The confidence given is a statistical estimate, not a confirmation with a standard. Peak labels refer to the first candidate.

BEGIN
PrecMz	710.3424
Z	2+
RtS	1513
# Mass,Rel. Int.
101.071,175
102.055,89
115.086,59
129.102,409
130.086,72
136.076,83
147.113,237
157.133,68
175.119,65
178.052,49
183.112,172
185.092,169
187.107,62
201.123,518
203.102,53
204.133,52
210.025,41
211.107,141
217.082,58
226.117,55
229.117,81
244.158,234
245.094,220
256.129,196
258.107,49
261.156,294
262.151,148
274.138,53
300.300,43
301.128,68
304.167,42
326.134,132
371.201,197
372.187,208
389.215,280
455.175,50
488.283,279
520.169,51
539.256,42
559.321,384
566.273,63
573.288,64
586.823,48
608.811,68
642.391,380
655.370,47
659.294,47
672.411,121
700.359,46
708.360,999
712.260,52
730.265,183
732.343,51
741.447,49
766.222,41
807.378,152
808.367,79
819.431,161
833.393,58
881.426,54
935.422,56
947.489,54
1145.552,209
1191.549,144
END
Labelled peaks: 147.113 y1 +K, 261.156 y2 +N, 389.215 y3 +Q, 488.283 y4 +V, 559.321 y5 +A, 672.411 y6 +I, 819.431 y7 +M[Oxidation], 947.489 y8 +Q, 1191.549 y10 +DE, 229.117 b2 +EV, 129.102 y1-H2O, 130.086 y1-NH3, 371.201 y3-H2O, 372.187 y3-NH3, 655.370 y6-NH3, 211.107 b2-H2O, 326.134 b3-H2O, 455.175 b4-H2O, 730.265 b6-H2O, 102.055 a1, 201.123 a2, 520.169 int(DEQM[Oxidation]), 101.071 Imm-Q
Match: EVDEQM[Oxidation]IAVQNK (confidence 0.99)
PTMs: oxidation on M6
Error: -0.6 ppm
Explained intensity: 48%
Stretches of unproven order: E1-V2, D3-E4

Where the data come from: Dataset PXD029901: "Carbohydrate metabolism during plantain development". The biological material was derived from Musa AAB Group. Experimental condition: material: fruit pulp; extract: phenol extraction, ammonium acetate precipitation, tryptic digest. Digestion of the proteins employed trypsin. Data were collected on Q Exactive.